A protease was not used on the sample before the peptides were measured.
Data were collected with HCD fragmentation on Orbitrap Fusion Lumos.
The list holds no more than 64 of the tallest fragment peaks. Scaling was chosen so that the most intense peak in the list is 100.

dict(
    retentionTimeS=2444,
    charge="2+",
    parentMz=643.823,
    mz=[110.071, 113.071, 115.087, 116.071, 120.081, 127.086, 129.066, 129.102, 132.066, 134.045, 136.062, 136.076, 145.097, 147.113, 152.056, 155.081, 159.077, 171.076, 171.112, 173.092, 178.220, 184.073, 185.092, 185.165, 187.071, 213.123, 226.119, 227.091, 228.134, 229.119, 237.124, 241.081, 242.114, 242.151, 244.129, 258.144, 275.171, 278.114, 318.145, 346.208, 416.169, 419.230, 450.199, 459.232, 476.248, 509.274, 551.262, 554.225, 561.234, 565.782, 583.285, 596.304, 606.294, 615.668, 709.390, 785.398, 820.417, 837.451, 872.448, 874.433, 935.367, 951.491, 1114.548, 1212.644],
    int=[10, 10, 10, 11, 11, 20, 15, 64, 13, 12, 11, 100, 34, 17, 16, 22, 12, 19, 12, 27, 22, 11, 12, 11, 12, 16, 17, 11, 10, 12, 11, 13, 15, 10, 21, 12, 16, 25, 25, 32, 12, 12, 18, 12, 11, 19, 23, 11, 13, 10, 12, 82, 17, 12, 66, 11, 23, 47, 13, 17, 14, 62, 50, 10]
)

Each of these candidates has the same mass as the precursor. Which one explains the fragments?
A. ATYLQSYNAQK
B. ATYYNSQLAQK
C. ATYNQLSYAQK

(C)
b and y ions with a match: 7 for A, 7 for B and 13 for C.

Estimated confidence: 0.99
Matched peaks: immonium Y (136.08); y5 (596.30); y6 (709.39); y1-H2O (129.10); y8 (951.49); y9 (1114.55); y7 (837.45); a2 (145.10); y3 (346.21); b2 (173.09); b3-H2O (318.15); internal YN (278.11); y7-NH3 (820.42); b2-H2O (155.08); y4 (509.27); b4 (450.20); y1 (147.11); y2 (275.17); b5-NH3 (561.23); y2-NH3 (258.14); y7^2+ (419.23); y8^2+ (476.25); internal QL (242.15)